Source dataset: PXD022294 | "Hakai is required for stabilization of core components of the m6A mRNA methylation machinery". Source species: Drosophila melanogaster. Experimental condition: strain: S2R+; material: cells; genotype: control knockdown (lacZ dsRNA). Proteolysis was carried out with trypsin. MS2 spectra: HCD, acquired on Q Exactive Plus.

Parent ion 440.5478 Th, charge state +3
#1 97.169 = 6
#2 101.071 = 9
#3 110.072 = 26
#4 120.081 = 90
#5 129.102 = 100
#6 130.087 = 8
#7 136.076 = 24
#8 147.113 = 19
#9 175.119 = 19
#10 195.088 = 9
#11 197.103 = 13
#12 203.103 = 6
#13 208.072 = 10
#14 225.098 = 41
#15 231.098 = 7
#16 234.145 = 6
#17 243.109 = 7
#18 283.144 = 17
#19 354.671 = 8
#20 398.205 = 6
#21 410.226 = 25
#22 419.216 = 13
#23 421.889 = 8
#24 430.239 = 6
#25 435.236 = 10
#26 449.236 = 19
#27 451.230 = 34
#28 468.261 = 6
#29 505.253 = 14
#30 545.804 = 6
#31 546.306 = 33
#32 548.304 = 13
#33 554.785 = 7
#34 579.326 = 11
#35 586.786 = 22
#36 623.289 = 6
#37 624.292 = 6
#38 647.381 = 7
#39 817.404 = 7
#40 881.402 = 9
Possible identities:
* FYKDAM[Oxidation]VSQSK (confidence 99%)
Modified residues: oxidation on M6
Calculated mass: 1318.6227 Da
Precursor error: -0.9 ppm
Share of listed intensity explained: 55%
Species: Drosophila melanogaster
Observed mass: 1318.622 Da
What each peak is: y1 147.11, y2 234.15, y4 449.24, y5 548.30, y8 881.40, y9++ 505.25, y10++ 586.79, y1-H2O 129.10, y1-NH3 130.09, y8-CH4SO 817.40, y10-CH4SO++ 554.79, a2 283.14, precursor-CH4SO+++ 419.22, imm. Q 101.07, imm. F 120.08, imm. Y 136.08